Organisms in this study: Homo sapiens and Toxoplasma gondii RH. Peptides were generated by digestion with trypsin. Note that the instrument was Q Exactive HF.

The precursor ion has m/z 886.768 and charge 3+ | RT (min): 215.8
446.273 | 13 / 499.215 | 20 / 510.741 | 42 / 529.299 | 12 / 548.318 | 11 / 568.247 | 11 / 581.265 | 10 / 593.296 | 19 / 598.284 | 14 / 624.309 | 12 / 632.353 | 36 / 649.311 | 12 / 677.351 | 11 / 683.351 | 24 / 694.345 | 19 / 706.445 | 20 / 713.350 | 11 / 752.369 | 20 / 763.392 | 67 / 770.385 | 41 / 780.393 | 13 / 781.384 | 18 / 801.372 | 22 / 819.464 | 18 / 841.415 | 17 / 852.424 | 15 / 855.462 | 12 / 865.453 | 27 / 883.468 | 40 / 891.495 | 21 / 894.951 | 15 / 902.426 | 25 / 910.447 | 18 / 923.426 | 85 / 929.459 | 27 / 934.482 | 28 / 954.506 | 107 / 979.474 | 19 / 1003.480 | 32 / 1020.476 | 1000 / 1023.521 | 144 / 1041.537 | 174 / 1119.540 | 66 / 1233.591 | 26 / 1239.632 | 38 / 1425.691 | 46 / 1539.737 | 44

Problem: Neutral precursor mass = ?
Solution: Taking the proton mass 1.00728 off the m/z and then multiplying by 3 gives 2657.282 Da.

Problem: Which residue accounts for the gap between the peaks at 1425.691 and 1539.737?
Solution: The residue matching the gap of 114.046 is asparagine (N), residue mass 114.043.

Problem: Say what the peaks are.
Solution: 446.27 is y4, 632.35 is y5 +W, 763.39 is y6 +M, 923.43 is y7 +C[+57.0215], 1020.48 is y8 +P, 510.74 is y8^2, 1119.54 is y9 +V, 1233.59 is y10 +N, 683.35 is b6, 770.39 is b7 +S, 883.47 is b8 +L, 954.51 is b9 +A, 1041.54 is b10 +S, 1239.63 is b12 +PT, 1425.69 is b14 +GE, 713.35 is b14^2, 1539.74 is b15 +N, 979.47 is y18-H2O^2, 752.37 is b7-H2O, 865.45 is b8-H2O, 1023.52 is b10-H2O, 499.22 is internal PTGEN, 598.28 is internal PTGENV

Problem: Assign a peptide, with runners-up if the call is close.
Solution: IFLGDHSLASPTGENVPC[+57.0215]MWGTLR, very high

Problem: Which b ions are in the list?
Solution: b6, b7, b8, b9, b10, b12, b14 and b15.

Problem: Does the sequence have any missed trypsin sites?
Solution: The peptide contains none.

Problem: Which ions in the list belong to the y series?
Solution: y4, y5, y6, y7, y8, y9 and y10.